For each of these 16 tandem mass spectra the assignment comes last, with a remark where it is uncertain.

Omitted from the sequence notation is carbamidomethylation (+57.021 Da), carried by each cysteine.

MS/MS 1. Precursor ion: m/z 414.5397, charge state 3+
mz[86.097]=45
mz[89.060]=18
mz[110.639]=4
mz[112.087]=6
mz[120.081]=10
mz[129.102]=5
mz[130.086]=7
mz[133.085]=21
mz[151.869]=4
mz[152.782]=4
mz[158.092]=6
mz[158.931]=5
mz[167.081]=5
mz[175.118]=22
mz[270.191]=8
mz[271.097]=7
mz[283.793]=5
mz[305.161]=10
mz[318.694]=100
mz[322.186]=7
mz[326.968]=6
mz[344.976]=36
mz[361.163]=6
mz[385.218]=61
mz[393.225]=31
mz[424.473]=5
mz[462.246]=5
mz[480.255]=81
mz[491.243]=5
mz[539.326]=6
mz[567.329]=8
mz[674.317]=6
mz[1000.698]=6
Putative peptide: RIDIS(ph)PSAFR
Confidence: firm, 98%
Runners-up: nothing close
Peak labels: {"y1": 175.118, "y2": 322.186, "y3": 393.225, "y4": 480.255, "b2": 270.191, "b3": 385.218, "y1-NH3": 158.092, "y2-NH3": 305.161, "y4-H2O": 462.246, "immonium L/I": 86.097, "immonium R-NH3": 112.087, "immonium F": 120.081}

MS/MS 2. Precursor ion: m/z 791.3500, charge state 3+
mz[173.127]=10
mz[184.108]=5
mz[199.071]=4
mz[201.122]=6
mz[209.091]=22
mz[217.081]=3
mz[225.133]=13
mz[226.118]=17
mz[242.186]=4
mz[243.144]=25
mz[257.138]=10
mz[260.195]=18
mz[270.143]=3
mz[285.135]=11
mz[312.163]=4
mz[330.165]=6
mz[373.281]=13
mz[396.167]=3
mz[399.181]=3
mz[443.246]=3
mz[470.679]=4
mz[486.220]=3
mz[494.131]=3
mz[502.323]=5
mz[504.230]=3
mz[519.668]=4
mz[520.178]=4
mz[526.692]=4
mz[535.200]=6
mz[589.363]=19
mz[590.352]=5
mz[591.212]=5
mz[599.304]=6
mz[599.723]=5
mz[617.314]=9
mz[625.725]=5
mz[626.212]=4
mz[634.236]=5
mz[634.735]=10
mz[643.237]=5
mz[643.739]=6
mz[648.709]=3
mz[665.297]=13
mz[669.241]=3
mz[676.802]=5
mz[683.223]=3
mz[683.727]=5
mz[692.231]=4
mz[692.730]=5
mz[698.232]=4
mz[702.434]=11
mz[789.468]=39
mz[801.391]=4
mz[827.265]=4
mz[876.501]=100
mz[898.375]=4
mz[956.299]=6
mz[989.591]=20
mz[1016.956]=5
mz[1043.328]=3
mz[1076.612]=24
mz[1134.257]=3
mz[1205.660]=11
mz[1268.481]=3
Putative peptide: NKS(ph)ESHCDEESISSLSEILK
Confidence: fair, 65%
Runners-up: NKSES(ph)HCDEESISSLSEILK [speculative, 30%]
Peak labels for the leading candidate: {"y2": 260.195, "y3": 373.281, "y4": 502.323, "y5": 589.363, "y6": 702.434, "y7": 789.468, "y8": 876.501, "y9": 989.591, "y10": 1076.612, "y11": 1205.660, "b2": 243.144, "b5": 626.212, "b8 2+": 519.668, "b10 2+": 648.709, "b11 2+": 692.231, "y2-H2O": 242.186, "b2-H2O": 225.133, "b2-NH3": 226.118, "b3-H3PO4": 312.163, "b6-H3PO4": 665.297, "b8-H3PO4 2+": 470.679, "b9-H3PO4 2+": 535.200, "b10-H3PO4 2+": 599.723, "b11-H3PO4 2+": 643.237, "b11-H2O 2+": 683.223, "b11-NH3 2+": 683.727, "int(SI-CO)": 173.127, "int(ES-H2O)": 199.071, "int(SI)": 201.122, "int(ES)": 217.081, "int(ESI)": 330.165, "int(LSEI)": 443.246, "b8 2+ 13C": 520.178, "b11-H3PO4 2+ 13C": 643.739, "b11 2+ 13C": 692.730}

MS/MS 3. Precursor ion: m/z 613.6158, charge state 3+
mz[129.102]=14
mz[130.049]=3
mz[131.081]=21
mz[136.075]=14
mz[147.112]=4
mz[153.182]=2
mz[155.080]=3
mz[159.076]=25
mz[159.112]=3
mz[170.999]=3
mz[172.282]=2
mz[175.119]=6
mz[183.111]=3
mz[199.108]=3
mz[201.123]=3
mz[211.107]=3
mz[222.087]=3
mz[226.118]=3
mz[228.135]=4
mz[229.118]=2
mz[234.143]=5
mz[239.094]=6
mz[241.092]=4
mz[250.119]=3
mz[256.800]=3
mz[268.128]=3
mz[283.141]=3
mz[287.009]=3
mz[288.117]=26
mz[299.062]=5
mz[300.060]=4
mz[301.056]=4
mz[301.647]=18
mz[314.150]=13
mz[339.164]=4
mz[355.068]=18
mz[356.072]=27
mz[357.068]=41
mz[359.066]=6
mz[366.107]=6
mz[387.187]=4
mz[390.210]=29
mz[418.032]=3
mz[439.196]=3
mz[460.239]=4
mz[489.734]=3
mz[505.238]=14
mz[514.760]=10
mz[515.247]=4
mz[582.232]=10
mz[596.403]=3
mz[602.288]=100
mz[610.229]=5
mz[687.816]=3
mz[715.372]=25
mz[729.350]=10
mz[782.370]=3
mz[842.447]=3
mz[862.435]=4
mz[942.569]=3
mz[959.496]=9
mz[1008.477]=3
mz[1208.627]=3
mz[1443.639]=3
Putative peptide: SAEVQPTS(ph)PFLPDTNR
Confidence: good, 95%
Runners-up: nothing close
Peak labels: {"y1": 175.119, "y3": 390.210, "y4": 505.238, "y5": 602.288, "y5 2+": 301.647, "y6": 715.372, "y7": 862.435, "y8": 959.496, "b2": 159.076, "b3": 288.117, "b4": 387.187, "b5": 515.247, "y9-H3PO4 2+": 514.760, "b8-H3PO4": 782.370, "a2": 131.081, "int(PT)": 199.108, "int(EV-CO)": 201.123, "int(EV-H2O)": 211.107, "int(QP)": 226.118, "int(VQ)": 228.135, "int(EV)": 229.118, "int(PTS(ph))": 366.107, "int(PTS(ph)PF)": 610.229}

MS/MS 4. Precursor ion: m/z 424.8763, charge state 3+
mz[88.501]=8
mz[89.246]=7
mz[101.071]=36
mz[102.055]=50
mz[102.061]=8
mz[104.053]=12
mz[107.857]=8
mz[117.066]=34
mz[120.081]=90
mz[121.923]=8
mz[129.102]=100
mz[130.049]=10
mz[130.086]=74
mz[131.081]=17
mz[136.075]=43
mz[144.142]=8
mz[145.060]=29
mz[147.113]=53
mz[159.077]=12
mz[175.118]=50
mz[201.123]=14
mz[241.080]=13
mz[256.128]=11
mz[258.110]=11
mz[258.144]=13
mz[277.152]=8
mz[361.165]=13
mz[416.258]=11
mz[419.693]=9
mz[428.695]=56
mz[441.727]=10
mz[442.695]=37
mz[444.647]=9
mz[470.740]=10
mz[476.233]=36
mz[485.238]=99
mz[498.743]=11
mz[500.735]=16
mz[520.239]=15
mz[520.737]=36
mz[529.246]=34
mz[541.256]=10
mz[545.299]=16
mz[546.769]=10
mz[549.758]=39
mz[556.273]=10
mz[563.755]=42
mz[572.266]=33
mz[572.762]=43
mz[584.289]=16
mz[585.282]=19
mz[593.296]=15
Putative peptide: unidentified

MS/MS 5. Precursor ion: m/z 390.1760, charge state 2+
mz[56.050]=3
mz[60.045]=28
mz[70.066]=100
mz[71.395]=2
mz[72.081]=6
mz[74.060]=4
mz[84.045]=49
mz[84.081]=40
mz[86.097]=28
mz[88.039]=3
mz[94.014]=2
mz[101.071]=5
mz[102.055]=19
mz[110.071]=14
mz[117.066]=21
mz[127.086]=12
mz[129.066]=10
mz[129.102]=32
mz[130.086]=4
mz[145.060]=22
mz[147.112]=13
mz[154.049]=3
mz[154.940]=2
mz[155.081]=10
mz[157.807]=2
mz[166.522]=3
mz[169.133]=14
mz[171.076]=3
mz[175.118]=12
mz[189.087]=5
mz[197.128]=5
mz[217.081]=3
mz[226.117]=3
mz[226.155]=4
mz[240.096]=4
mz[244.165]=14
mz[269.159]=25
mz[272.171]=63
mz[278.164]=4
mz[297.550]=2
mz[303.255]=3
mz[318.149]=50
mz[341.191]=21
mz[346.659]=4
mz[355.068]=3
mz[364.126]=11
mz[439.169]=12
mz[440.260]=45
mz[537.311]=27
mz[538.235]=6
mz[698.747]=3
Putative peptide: SGPVS(ph)PR
Confidence: firm, 99%
Runners-up: nothing close
Peak labels: {"y1": 175.118, "y2": 272.171, "y3": 439.169, "y4": 538.235, "y5 2+": 318.149, "y6 2+": 346.659, "b2": 145.060, "y4-H3PO4": 440.260, "y5-H3PO4": 537.311, "y5-H3PO4 2+": 269.159, "a1": 60.045, "a2": 117.066, "int(GP-CO)": 127.086, "int(GP)": 155.081, "int(PV-CO)": 169.133, "int(PV)": 197.128, "int(PVS(ph))": 364.126, "immonium P": 70.066, "immonium V": 72.081}

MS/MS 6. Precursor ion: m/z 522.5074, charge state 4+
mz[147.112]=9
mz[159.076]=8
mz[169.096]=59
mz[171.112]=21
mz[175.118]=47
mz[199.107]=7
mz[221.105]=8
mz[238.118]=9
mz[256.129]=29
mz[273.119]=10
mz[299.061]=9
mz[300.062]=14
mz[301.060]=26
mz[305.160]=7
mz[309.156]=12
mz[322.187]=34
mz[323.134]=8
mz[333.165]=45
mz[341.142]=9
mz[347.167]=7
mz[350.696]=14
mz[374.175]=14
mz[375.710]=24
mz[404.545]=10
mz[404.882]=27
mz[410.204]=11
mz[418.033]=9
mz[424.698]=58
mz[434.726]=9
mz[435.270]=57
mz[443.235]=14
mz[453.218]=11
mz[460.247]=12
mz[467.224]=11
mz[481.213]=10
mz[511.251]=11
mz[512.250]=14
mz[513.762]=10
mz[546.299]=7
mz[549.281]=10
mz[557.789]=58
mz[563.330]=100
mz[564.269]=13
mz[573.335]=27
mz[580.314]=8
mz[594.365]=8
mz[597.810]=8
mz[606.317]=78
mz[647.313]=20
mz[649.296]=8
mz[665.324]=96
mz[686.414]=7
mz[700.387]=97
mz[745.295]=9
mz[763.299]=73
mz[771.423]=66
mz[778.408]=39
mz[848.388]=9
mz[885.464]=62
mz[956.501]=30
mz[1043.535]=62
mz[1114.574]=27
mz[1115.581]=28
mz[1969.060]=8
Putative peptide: TPKDS(ph)PGIPASANAHQLFR
Confidence: good, 90%
Runners-up: T(ph)PKDSPGIPASANAHQLFR [speculative, 10%]
Peak labels for the leading candidate: {"y1": 175.118, "y2": 322.187, "y3": 435.270, "y4": 563.330, "y5": 700.387, "y5 2+": 350.696, "y6": 771.423, "y7": 885.464, "y7 2+": 443.235, "y8": 956.501, "y9": 1043.535, "y10": 1114.574, "y10 2+": 557.789, "y11 2+": 606.317, "y11 3+": 404.545, "b2": 199.107, "b7": 763.299, "y2-NH3": 305.160, "y4-NH3": 546.299, "y7-NH3 2+": 434.726, "y9-NH3 2+": 513.762, "b5-H3PO4": 511.251, "b5-H3PO4 2+": 256.129, "b7-H3PO4": 665.324, "b7-H2O": 745.295, "b7-H3PO4 2+": 333.165, "b8-H3PO4": 778.408, "a2": 171.112, "int(AS)": 159.076, "int(PA)": 169.096, "int(SAN)": 273.119, "int(PASANA)": 512.250, "y10 13C": 1115.581}

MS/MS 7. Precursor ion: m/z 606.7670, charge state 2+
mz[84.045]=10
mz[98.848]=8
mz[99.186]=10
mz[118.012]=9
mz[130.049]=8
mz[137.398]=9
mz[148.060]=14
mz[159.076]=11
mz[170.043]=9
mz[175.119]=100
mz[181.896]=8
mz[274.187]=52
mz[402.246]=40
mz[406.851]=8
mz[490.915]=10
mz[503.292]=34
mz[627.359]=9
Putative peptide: unidentified

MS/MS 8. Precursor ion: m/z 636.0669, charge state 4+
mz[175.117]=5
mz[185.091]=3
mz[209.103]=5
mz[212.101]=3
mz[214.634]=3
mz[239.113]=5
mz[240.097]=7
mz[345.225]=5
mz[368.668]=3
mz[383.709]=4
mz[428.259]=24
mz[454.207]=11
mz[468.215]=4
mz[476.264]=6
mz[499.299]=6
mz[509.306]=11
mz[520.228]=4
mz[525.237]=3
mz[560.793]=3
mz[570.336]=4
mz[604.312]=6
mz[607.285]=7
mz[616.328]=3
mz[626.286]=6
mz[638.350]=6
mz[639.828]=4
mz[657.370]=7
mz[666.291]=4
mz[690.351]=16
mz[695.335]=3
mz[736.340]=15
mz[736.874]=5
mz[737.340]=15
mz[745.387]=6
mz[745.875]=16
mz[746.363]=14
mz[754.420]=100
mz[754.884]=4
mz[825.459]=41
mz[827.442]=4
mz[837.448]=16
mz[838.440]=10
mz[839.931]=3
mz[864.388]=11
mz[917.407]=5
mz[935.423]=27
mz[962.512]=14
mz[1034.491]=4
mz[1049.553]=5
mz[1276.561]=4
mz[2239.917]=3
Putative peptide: KS(ph)PTIEQAVQTASASHAPSAAPVGR
Confidence: good, 90%
Runners-up: KSPT(ph)IEQAVQTASASHAPSAAPVGR [speculative, 10%]
Peak labels for the leading candidate: {"y1": 175.117, "y4": 428.259, "y4 2+": 214.634, "y5": 499.299, "y6": 570.336, "y7": 657.370, "y8": 754.420, "y9": 825.459, "y10": 962.512, "y11": 1049.553, "y12 2+": 560.793, "y13 2+": 604.312, "y14 2+": 639.828, "y15 2+": 690.351, "b5": 607.285, "b6": 736.340, "b6 2+": 368.668, "b7": 864.388, "b8": 935.423, "b8 2+": 468.215, "b9": 1034.491, "y16-H2O 2+": 745.387, "y16-NH3 2+": 745.875, "b5-H3PO4": 509.306, "b6-H3PO4": 638.350, "b7-H3PO4 2+": 383.709, "b8-H3PO4": 837.448, "b8-H2O": 917.407, "int(PS)": 185.091, "int(HA)": 209.103, "b8-H3PO4 13C": 838.440}

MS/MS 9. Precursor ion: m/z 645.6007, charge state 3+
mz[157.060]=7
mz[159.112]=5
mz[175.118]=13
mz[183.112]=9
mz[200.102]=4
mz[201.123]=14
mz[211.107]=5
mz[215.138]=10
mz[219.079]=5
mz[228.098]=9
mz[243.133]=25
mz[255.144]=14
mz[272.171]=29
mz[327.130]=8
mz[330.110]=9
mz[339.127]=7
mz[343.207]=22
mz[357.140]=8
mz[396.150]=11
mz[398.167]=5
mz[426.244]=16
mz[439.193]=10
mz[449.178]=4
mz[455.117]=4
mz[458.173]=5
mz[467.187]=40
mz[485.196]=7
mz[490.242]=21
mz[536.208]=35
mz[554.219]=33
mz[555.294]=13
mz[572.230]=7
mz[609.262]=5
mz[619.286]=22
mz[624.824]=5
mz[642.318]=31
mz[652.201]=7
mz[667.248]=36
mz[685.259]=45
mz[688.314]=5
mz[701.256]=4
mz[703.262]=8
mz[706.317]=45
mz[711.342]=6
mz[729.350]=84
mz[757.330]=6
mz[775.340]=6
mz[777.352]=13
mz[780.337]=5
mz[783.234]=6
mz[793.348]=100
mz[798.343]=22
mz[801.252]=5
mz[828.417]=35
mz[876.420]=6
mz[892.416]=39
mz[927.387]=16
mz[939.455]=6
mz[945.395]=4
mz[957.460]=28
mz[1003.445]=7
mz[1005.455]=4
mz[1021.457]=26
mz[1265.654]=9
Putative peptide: SS(ph)AEGASMIEVSSEM(ox)APR
Confidence: fair, 70%
Runners-up: S(ph)SAEGASMIEVSSEM(ox)APR [speculative, 30%]
Peak labels for the leading candidate: {"y1": 175.118, "y2": 272.171, "y3": 343.207, "y4": 490.242, "y5": 619.286, "y6": 706.317, "y7": 793.348, "y8": 892.416, "y9": 1021.457, "b4": 455.117, "b8": 801.252, "y2-NH3": 255.144, "y4-CH4SO": 426.244, "y5-CH4SO": 555.294, "y6-CH4SO": 642.318, "y7-CH4SO": 729.350, "y7-H2O": 775.340, "y8-CH4SO": 828.417, "y9-CH4SO": 957.460, "y9-H2O": 1003.445, "b2-H3PO4": 157.060, "b3-H3PO4": 228.098, "b4-H3PO4": 357.140, "b6-H3PO4": 485.196, "b7-H3PO4": 572.230, "b7-H2O": 652.201, "b8-H3PO4": 703.262, "b8-H2O": 783.234, "b10-H3PO4": 945.395}

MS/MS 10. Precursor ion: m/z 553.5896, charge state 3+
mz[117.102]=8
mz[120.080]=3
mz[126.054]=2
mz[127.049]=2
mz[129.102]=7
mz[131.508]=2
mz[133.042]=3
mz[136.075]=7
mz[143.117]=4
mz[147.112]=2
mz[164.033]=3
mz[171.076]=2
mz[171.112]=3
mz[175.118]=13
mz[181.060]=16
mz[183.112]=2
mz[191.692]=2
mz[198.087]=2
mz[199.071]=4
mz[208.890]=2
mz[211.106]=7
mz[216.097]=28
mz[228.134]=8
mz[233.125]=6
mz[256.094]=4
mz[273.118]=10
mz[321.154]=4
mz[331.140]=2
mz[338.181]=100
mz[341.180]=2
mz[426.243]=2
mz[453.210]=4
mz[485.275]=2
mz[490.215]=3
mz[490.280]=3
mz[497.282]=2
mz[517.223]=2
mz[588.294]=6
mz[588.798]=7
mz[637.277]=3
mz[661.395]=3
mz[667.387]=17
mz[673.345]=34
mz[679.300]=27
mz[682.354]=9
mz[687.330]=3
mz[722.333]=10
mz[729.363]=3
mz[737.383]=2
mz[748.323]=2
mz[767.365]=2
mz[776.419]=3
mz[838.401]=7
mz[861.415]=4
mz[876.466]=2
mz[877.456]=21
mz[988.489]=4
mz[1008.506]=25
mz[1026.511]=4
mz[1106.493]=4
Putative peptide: SQGLASRLS(ph)PEDYR
Confidence: good, 95%
Runners-up: nothing close
Peak labels: {"y1": 175.118, "y2": 338.181, "y3": 453.210, "y5": 679.300, "y10 2+": 637.277, "y12 2+": 722.333, "b2": 216.097, "b3": 273.118, "y2-NH3": 321.154, "y6-H3PO4": 748.323, "y7-H3PO4": 861.415, "y10-H3PO4 2+": 588.294, "y12-H3PO4 2+": 673.345, "b2-H2O": 198.087, "b2-NH3": 199.071, "b3-NH3": 256.094, "b7-H2O": 682.354, "int(GL-CO)": 143.117, "int(GL)": 171.112, "immonium Y": 136.075, "y10-H3PO4 2+ 13C": 588.798}

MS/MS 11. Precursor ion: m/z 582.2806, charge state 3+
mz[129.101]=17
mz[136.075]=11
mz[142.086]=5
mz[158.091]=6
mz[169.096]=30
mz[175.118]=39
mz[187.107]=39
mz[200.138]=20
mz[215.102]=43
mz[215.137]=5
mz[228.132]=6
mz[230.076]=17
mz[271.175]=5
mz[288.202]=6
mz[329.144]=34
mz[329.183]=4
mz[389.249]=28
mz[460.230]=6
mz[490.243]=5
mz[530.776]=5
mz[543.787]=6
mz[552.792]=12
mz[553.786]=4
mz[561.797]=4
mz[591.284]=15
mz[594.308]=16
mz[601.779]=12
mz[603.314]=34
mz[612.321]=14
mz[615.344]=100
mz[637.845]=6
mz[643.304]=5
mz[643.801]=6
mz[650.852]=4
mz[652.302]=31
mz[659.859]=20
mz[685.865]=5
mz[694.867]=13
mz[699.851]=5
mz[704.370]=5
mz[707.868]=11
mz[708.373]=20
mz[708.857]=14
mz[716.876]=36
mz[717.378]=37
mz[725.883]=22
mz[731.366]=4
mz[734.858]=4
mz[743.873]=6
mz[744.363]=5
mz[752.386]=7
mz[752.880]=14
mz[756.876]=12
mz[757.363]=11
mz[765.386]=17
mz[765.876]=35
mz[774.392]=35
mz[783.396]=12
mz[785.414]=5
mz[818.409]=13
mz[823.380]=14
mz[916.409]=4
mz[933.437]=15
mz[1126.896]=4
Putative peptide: VDNLTYRTS(ph)PETLR
Confidence: good, 90%
Runners-up: VDNLTYRT(ph)SPETLR [speculative, 5%]
Peak labels for the leading candidate: {"y1": 175.118, "y2": 288.202, "y3": 389.249, "y5": 615.344, "y9 2+": 601.779, "y10 2+": 652.302, "y13 2+": 823.380, "b2": 215.102, "b3": 329.144, "y1-NH3": 158.091, "y2-NH3": 271.175, "y7-H3PO4": 785.414, "y9-H3PO4 2+": 552.792, "y10-H3PO4 2+": 603.314, "y10-H2O 2+": 643.304, "y11-H3PO4 2+": 659.859, "y12-H3PO4 2+": 716.876, "y13-H3PO4 2+": 774.392, "a2": 187.107, "int(NL-CO)": 200.138, "int(LT)": 215.137, "int(NL)": 228.132, "int(DN)": 230.076, "int(NLT)": 329.183, "immonium Y": 136.075, "y10-H2O 2+ 13C": 643.801, "y12-H3PO4 2+ 13C": 717.378}

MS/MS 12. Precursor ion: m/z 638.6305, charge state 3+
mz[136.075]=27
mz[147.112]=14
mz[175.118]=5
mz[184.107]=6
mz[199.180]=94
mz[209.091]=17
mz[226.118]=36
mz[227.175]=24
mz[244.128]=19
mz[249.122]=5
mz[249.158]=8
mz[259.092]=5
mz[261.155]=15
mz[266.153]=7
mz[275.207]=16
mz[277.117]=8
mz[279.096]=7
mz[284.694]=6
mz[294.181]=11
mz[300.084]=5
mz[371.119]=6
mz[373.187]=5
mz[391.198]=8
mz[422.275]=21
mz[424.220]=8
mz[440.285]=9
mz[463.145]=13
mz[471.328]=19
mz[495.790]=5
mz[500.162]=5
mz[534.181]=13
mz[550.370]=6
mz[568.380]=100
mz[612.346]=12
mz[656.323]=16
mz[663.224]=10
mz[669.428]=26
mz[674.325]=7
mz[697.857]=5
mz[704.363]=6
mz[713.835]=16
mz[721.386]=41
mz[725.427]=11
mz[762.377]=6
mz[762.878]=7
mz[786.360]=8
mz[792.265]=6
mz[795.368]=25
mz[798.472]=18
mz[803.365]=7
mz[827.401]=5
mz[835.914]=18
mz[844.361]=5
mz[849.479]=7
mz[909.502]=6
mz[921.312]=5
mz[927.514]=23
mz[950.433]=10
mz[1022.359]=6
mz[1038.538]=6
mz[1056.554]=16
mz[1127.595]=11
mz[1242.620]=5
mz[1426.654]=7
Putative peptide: IIYDS(ph)DAEEETPPVKK
Confidence: firm, 99%
Runners-up: nothing close
Peak labels: {"y1": 147.112, "y2": 275.207, "y4": 471.328, "y5": 568.380, "y5 2+": 284.694, "y6": 669.428, "y7": 798.472, "y8": 927.514, "y9": 1056.554, "y10": 1127.595, "y11": 1242.620, "y14 2+": 844.361, "b2": 227.175, "y8-H2O": 909.502, "y9-H2O": 1038.538, "y12-H3PO4 2+": 656.323, "y13-H3PO4 2+": 713.835, "y14-H3PO4 2+": 795.368, "a2": 199.180, "int(EE)": 259.092, "int(YD)": 279.096, "int(PPV)": 294.181, "int(PPVK)": 422.275, "immonium Y": 136.075}

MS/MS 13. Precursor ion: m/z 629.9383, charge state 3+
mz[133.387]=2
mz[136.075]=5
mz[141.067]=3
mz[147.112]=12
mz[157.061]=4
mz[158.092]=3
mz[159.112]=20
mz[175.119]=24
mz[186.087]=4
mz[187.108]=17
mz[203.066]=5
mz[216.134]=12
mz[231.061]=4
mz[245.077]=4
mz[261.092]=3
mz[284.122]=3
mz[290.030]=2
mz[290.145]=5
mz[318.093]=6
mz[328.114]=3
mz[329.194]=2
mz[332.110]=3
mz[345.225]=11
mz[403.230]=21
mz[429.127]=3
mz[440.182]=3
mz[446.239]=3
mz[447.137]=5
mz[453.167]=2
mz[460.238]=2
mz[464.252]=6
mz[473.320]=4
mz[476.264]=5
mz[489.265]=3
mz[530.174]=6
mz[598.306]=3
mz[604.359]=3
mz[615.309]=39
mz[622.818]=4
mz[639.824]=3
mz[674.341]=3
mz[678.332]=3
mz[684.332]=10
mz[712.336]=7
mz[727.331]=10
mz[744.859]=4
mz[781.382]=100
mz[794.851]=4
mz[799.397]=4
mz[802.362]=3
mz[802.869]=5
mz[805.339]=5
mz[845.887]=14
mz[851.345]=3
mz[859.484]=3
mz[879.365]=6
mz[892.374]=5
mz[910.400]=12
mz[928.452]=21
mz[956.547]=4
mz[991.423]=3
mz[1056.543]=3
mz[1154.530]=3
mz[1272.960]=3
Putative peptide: VSDDETSKFPS(ph)PDLDR
Confidence: firm, 99%
Runners-up: nothing close
Peak labels: {"y1": 175.119, "y2": 290.145, "y3": 403.230, "y5": 615.309, "y7": 879.365, "y7 2+": 440.182, "y9": 1154.530, "y14 2+": 851.345, "b2": 187.108, "y1-NH3": 158.092, "y6-H3PO4": 684.332, "y7-H3PO4": 781.382, "y8-H3PO4": 928.452, "y9-H3PO4": 1056.543, "y11-H3PO4 2+": 622.818, "y13-H3PO4 2+": 744.859, "y14-H3PO4 2+": 802.362, "y15-H3PO4 2+": 845.887, "b3-H2O": 284.122, "a2": 159.112, "int(SD)": 203.066, "int(SK)": 216.134, "int(DD)": 231.061, "int(DE)": 245.077, "int(SDD)": 318.093, "int(SDDE)": 447.137, "int(TSKF)": 464.252, "y14-H3PO4 2+ 13C": 802.869}

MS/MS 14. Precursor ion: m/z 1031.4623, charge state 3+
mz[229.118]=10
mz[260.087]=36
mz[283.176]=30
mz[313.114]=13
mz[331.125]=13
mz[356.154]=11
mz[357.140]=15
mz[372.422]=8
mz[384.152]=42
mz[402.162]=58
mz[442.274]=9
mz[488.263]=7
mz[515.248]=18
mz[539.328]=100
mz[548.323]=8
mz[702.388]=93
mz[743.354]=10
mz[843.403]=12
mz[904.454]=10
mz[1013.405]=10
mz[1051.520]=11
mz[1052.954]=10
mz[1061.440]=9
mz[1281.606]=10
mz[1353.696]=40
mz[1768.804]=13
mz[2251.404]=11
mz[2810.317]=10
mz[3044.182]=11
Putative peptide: unknown

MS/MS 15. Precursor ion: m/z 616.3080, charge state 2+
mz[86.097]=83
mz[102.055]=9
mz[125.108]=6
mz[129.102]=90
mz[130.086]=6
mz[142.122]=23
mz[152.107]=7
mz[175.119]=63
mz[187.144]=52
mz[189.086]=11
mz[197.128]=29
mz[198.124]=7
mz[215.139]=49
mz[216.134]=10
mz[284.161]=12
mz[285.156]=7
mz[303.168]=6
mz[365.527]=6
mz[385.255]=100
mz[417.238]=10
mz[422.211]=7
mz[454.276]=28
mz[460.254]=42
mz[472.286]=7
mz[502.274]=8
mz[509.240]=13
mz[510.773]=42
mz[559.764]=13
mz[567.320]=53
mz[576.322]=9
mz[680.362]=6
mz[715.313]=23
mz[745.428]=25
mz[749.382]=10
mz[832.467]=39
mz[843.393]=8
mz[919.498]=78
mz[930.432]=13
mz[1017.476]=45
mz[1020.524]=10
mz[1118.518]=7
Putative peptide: LTSSKYS(ph)PIR
Confidence: firm, 99%
Runners-up: nothing close
Peak labels: {"y1": 175.119, "y3": 385.255, "y5": 715.313, "y6 2+": 422.211, "y7": 930.432, "y8": 1017.476, "y8 2+": 509.240, "y9": 1118.518, "y9 2+": 559.764, "b2": 215.139, "b6": 680.362, "y4-H3PO4": 454.276, "y6-H3PO4": 745.428, "y7-H3PO4": 832.467, "y8-H3PO4": 919.498, "y8-H3PO4 2+": 460.254, "y9-H3PO4 2+": 510.773, "b2-H2O": 197.128, "b3-H2O": 284.161, "b7-H3PO4": 749.382, "a2": 187.144, "precursor-H3PO4 2+": 567.320, "int(TS)": 189.086, "int(SK-H2O)": 198.124, "int(SK)": 216.134, "int(SSK-H2O)": 285.156, "int(SSK)": 303.168, "immonium L/I": 86.097}

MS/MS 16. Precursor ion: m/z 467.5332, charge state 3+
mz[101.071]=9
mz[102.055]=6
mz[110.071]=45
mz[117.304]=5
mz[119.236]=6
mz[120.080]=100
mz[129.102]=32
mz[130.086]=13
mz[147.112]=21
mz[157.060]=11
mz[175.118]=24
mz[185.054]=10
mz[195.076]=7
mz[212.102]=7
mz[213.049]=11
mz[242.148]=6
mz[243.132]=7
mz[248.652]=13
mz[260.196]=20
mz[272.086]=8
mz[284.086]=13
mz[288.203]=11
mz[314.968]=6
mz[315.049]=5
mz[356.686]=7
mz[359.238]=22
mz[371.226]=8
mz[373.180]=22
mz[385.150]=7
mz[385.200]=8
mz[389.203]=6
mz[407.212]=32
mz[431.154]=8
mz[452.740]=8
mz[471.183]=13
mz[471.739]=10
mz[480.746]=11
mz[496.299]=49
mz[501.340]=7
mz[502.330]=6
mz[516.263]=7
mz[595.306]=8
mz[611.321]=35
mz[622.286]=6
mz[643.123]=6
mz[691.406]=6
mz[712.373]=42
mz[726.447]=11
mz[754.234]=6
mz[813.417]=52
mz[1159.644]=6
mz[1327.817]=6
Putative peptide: SS(ph)DAFTTDHALR
Confidence: tentative, 55%
Runners-up: S(ph)SDAFTTDHALR [tentative, 45%]
Peak labels for the leading candidate: {"y1": 175.118, "y2": 288.203, "y3": 359.238, "y4": 496.299, "y4 2+": 248.652, "y5": 611.321, "y6": 712.373, "y6 2+": 356.686, "y7": 813.417, "y7 2+": 407.212, "y8 2+": 480.746, "y9 2+": 516.263, "y8-H2O 2+": 471.739, "b2-H3PO4": 157.060, "b3-H3PO4": 272.086, "immonium H": 110.071, "immonium F": 120.080}

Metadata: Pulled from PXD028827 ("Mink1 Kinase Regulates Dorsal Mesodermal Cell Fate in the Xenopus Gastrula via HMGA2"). Derived from Xenopus tropicalis. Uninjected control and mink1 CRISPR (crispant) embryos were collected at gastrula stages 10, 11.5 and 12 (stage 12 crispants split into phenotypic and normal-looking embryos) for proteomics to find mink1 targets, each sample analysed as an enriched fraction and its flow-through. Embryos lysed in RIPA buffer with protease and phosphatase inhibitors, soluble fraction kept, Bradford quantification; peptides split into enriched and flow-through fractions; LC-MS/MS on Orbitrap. Acquired on LTQ Orbitrap Elite.